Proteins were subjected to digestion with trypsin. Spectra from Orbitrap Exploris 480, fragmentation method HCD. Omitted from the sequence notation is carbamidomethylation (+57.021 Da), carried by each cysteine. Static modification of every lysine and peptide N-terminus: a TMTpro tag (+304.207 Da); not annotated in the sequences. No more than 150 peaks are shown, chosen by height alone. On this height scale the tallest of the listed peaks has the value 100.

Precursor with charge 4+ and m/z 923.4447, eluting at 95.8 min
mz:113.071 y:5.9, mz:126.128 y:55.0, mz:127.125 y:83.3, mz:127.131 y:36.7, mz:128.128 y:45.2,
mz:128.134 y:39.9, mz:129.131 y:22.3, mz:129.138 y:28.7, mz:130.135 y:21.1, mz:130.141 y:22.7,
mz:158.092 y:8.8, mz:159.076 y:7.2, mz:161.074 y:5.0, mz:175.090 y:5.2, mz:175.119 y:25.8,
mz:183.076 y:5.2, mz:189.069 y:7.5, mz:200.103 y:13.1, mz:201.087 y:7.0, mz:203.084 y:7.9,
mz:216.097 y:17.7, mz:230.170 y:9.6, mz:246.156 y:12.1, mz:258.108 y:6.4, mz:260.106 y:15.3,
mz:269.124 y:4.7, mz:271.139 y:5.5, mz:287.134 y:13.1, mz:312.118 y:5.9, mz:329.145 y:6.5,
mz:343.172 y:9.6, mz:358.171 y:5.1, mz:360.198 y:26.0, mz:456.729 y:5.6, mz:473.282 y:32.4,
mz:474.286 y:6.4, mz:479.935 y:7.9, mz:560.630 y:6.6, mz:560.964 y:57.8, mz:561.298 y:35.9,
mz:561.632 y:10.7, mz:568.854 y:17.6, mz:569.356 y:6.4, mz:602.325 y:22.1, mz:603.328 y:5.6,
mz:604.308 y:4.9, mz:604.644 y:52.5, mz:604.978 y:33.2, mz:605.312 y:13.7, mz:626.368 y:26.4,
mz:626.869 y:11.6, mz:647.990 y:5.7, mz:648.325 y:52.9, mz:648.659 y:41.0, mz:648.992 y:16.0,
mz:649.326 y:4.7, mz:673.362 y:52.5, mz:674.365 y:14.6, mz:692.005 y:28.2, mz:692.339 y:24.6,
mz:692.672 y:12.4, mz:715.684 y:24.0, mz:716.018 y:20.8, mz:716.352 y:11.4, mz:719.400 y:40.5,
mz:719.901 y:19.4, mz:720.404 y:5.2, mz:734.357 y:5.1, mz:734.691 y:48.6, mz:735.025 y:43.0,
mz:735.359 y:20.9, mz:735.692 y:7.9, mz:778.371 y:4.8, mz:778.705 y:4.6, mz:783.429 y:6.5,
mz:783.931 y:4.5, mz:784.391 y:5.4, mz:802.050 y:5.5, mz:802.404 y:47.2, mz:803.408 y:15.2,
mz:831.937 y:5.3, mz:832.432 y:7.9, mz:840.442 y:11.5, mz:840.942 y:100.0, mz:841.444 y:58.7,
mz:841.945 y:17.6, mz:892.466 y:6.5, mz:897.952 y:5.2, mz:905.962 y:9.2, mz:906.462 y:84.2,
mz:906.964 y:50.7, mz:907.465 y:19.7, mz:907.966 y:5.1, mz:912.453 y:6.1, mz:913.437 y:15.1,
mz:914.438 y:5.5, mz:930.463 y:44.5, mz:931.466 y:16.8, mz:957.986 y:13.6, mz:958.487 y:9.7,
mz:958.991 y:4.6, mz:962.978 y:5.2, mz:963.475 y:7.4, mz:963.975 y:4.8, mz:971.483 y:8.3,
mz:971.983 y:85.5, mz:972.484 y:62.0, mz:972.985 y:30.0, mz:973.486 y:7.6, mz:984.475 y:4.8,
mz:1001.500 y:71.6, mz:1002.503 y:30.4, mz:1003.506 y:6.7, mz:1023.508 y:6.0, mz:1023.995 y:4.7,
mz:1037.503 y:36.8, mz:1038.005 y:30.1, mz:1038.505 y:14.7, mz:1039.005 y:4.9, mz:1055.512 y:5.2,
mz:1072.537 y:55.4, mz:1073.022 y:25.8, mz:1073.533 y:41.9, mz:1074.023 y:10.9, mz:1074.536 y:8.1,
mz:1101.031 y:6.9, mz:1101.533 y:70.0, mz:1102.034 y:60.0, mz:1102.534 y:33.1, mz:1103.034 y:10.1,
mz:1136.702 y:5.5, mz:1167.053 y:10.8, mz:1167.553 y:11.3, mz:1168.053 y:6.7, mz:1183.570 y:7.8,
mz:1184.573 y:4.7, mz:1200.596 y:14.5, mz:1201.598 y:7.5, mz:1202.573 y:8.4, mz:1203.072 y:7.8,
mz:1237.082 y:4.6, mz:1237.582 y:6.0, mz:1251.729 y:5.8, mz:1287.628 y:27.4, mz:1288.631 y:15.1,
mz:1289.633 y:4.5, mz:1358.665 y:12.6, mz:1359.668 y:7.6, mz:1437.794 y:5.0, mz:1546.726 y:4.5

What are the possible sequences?
1) RKQDDADQDMMMAGMASQAAQEAEINAR	0.99

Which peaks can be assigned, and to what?
b9 2+ 840.942, b11 2+ 971.983, b10 2+ 906.462, reporter ion 127.125, y9 1001.500, b14 2+ 1101.533, b11 2+ isotope 972.484, b14 2+ isotope 1102.034, b9 2+ isotope 841.444, b9 3+ 560.964, y10 1072.537, reporter ion 126.128, b11 3+ 648.325, y6 673.362, b10 3+ 604.644, b10 2+ isotope 906.964, b14 3+ 734.691, y7 802.404, reporter ion 128.128, y8 930.463, b14 3+ isotope 735.025, b13 2+ isotope 1073.533, b11 3+ isotope 648.659, b7 2+ 719.400, reporter ion 128.134, b12 2+ 1037.503, reporter ion 127.131, b9 3+ isotope 561.298, b10 3+ isotope 604.978, b14 2+ 2nd isotope 1102.534, y4 473.282, y9 isotope 1002.503, b12 2+ isotope 1038.005, b11 2+ 2nd isotope 972.985, reporter ion 129.138, b12 3+ 692.005, y12 1287.628, b5 2+ 626.368, y3 360.198, b13 2+ 1073.022, y1 175.119, b12 3+ isotope 692.339, b13 3+ 715.684, reporter ion 130.141, reporter ion 129.131, y5 602.325, reporter ion 130.135, b14 3+ 2nd isotope 735.359, b13 3+ isotope 716.018, b10 2+ 2nd isotope 907.465, b7 2+ isotope 719.901, internal-SQ 216.097, b9 2+ 2nd isotope 841.945, b4 2+ 568.854, y8 isotope 931.466, b11 3+ 2nd isotope 648.992, internal-MAG 260.106, y7 isotope 803.408, y8-NH3 913.437, y12 isotope 1288.631, b12 2+ 2nd isotope 1038.505, y6 isotope 674.365, y11 1200.596, b10 3+ 2nd isotope 605.312, internal-QA 200.103, internal-ASQ 287.134, y13 1358.665, b12 3+ 2nd isotope 692.672, y2 246.156, b5 2+ isotope 626.869, b13 3+ 2nd isotope 716.352, b15 2+ isotope 1167.553, b15 2+ 1167.053, b9 3+ 2nd isotope 561.632, b14 2+ 3rd isotope 1103.034, y3-NH3 343.172, y1-NH3 158.092, b16 2+ 1202.573, b14 3+ 3rd isotope 735.692, b9-NH3 2+ 832.432, internal-MA 203.084, b7 3+ 479.935, y11-NH3 1183.570, b16 2+ isotope 1203.072, y13 isotope 1359.668, b11 2+ 3rd isotope 973.486, internal-GM 189.069, y11 isotope 1201.598, b11-NH3 2+ 963.475, internal-AS 159.076, internal-EA 201.087, y9 2nd isotope 1003.506, b15 2+ 2nd isotope 1168.053, b8 2+ 783.429, internal-AQE 329.145, y4 isotope 474.286, b4 2+ isotope 569.356, internal-QE 258.108, y8-H2O 912.453, b17-H2O 2+ isotope 1237.582, b5 1251.729, y5 isotope 603.328, y8-H2O 2+ 456.729, b16 3+ 802.050, y8-NH3 isotope 914.438, b4 1136.702, internal-QAA 271.139, y7-H2O 784.391, b9-H2O 2+ 831.937, b11-H2O 2+ 962.978, y10-NH3 1055.512, internal-MA-CO 175.090, internal-EA-H2O 183.076, b7 2+ 2nd isotope 720.404, b10-NH3 2+ 897.952, internal-ASQA 358.171, b10 2+ 3rd isotope 907.966, internal-GM-CO 161.074, b7 1437.794, b12 2+ 3rd isotope 1039.005, y9-NH3 984.475, b15 3+ 778.371, b11-NH3 2+ isotope 963.975, b11 3+ 3rd isotope 649.326, internal-ASQ-H2O 269.124, y11-NH3 isotope 1184.573, b17-H2O 2+ 1237.082, b15 3+ isotope 778.705, b8 2+ isotope 783.931, y12 2nd isotope 1289.633, y15 1546.726

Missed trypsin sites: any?
The peptide has 2, after R1 and K2.

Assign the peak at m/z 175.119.
m/z 175.119 is due to y1, that is, the last residue (R), charge 1+.

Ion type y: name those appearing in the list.
y1, y2, y3, y4, y5, y6, y7, y8, y9, y10, y11, y12, y13 and y15.

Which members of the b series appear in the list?
b4, b5, b7, b8, b9, b10, b11, b12, b13, b14, b15 and b16.